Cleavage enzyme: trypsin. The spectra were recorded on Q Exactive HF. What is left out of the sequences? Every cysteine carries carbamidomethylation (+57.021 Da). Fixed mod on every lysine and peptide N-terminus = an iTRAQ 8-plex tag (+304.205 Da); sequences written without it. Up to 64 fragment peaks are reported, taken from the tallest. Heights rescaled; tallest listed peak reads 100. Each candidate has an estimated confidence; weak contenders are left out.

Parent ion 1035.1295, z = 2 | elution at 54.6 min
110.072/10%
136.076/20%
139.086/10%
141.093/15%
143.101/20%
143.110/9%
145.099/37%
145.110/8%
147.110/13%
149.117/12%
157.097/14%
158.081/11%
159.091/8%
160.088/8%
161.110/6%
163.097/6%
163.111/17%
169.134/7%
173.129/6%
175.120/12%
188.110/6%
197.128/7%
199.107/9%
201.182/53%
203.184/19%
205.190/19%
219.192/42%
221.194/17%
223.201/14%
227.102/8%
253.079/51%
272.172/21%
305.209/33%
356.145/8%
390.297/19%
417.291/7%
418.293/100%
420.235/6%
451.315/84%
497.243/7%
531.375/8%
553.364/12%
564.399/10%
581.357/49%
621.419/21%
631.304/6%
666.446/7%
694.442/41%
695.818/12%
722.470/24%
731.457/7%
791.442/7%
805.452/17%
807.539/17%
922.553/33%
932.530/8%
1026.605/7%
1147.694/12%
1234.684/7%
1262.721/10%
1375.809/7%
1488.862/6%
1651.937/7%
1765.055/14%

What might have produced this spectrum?
LYLLDNPTITGIK
ID confidence: secure

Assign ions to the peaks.
136.076: immonium Y
199.107: int(PT)
305.209: intact tag
390.297: a_1
418.293: b_1
451.315: y_1
553.364: a_2
564.399: y_2
581.357: b_2
621.419: y_3
666.446: a_3
694.442: b_3
722.470: y_4
922.553: b_5
1026.605: p-NH3++
1147.694: y_8
1234.684: b_8
1262.721: y_9
1375.809: y_10
1651.937: y_12

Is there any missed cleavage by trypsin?
No, none.

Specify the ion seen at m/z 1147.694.
mz=1147.694; ion=y_8; description=the last 8 residues (NPTITGIK), charge 1+